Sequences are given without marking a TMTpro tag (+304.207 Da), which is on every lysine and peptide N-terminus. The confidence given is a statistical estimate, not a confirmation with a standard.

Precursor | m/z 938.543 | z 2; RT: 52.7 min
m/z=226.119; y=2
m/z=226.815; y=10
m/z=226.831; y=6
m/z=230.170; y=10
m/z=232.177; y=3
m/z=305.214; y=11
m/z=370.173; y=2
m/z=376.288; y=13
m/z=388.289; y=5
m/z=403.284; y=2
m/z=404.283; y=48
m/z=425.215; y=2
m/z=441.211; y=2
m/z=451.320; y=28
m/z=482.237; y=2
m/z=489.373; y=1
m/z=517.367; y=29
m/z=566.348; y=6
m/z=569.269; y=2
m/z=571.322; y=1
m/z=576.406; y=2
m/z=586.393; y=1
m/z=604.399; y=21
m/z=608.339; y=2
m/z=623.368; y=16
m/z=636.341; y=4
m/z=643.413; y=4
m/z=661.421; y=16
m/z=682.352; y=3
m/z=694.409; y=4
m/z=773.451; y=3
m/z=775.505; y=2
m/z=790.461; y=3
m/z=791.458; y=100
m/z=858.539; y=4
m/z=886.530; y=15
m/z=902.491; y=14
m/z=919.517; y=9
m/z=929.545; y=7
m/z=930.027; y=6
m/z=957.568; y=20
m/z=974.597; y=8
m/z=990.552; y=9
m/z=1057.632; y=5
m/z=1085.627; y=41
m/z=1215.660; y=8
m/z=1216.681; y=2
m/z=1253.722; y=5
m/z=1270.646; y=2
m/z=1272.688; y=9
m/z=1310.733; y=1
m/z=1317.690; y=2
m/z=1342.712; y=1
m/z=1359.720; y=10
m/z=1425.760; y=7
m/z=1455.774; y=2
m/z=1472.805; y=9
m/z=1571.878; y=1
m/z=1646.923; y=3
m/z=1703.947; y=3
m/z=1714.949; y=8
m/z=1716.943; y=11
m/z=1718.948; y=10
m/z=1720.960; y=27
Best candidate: VLSGPQAQPAGDK
Confidence: 99%
Other possibilities: -
Elemental formula: C70[13C]14H140N18[15N]4O25 | Intensity explained: 79% | Observed mass: 1875.071 Da | Residues the ladder does not order: P5-Q6
Labelled peaks: 226.12 = internal-PQ, 305.21 = tag ion, 370.17 = internal-SGPQ, 376.29 = a1, 404.28 = b1, 425.22 = internal-PQAQ, 451.32 = y1, 489.37 = a2, 517.37 = b2, 566.35 = y2, 576.41 = a3, 586.39 = b3-H2O, 604.40 = b3, 608.34 = y9 2+, 623.37 = y3, 643.41 = b4-H2O, 661.42 = b4, 694.41 = y4, 773.45 = y5-H2O, 791.46 = y5, 858.54 = a6, 886.53 = b6, 902.49 = y6-NH3, 919.52 = y6, 929.55 = parent-H2O 2+, 930.03 = parent-NH3 2+, 957.57 = b7, 990.55 = y7, 1057.63 = a8, 1085.63 = b8, 1215.66 = y9, 1253.72 = b10, 1272.69 = y10, 1310.73 = b11, 1359.72 = y11, 1425.76 = b12, 1455.77 = y12-NH3, 1472.81 = y12

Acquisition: Protease used: trypsin. Acquired on Orbitrap Fusion Lumos.